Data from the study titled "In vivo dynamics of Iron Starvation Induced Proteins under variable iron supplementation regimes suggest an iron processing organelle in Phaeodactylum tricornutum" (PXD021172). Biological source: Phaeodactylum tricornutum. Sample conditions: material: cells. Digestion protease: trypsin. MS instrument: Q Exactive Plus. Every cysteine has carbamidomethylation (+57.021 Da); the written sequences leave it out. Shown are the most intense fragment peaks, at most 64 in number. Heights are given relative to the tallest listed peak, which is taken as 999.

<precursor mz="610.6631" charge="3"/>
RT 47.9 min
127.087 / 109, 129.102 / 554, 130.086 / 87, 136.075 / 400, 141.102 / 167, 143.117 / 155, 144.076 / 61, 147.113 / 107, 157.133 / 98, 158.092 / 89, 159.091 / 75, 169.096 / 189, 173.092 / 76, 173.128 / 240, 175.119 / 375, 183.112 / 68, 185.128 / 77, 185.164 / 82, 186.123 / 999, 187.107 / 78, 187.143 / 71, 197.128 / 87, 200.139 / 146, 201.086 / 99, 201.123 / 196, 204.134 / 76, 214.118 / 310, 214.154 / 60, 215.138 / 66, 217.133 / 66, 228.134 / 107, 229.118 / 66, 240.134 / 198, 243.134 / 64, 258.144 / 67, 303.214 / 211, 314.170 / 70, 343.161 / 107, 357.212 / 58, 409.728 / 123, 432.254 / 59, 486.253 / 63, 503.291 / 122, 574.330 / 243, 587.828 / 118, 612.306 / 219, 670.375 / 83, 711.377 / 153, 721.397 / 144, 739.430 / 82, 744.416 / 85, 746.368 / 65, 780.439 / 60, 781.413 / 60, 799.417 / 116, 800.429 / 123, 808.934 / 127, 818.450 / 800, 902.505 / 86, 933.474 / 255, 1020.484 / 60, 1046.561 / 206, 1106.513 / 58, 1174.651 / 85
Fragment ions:
- int. AL-CO, 157.133
- y1-NH3, 158.092
- int. EA-CO, 173.092
- y1, 175.119
- int. AL, 185.128
- a2, 186.123
- int. EA, 201.086
- int. VE-CO, 201.123
- b2, 214.118
- int. LE-CO, 215.138
- int. VE, 229.118
- int. EK-H2O, 240.134
- int. LE, 243.134
- int. EK, 258.144
- y2, 303.214
- int. EAL, 314.170
- b3, 343.161
- int. KLD, 357.212
- y7++, 409.728
- y3, 432.254
- int. EKLD, 486.253
- y4, 503.291
- y5, 574.330
- y10++, 587.828
- y6, 721.397
- y13++, 744.416
- y14++, 808.934
- y7, 818.450
- y8, 933.474
- y9, 1046.561
- y10, 1174.651
Assignment: NVEALEKLDPFAAEKR (confidence 99%)
Modified residues: none | Theoretical neutral mass: 1828.9683 Da | Explained intensity: 58% | Cleavages seen: 12 of 15 | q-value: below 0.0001 | Species: Phaeodactylum tricornutum | Measured neutral mass: 1828.967 Da | Stretches of unproven order: N1-V2, A4-E6